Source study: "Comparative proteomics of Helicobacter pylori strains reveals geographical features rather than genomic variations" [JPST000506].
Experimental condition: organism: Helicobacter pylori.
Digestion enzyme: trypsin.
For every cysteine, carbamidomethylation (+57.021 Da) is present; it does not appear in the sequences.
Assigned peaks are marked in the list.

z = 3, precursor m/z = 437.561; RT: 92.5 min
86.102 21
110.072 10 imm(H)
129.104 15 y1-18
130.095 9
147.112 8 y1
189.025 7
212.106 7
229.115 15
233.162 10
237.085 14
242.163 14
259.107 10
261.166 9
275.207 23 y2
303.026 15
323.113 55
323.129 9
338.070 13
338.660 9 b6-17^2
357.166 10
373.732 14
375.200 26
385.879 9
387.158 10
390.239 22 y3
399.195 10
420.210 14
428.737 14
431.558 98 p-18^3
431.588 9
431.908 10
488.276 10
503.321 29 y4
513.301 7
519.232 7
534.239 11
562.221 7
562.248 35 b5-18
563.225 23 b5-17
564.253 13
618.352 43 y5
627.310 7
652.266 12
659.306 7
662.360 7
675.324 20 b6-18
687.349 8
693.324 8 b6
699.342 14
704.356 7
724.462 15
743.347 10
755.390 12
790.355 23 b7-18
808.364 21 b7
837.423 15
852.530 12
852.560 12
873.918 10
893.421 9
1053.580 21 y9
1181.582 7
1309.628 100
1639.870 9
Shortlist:
  EQHANLDLDKK (99%)
Mods: none; Elemental formula: C55H91N17O20; Monoisotopic mass: 1309.6626 Da; Backbone bonds with an ion: 6 of 10; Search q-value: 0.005; Protein: Large ribosomal subunit protein bL9 (rplI, A0A438ZFG5); Taxon: Helicobacter pylori; Stretches of unproven order: E1-Q2, H3-L6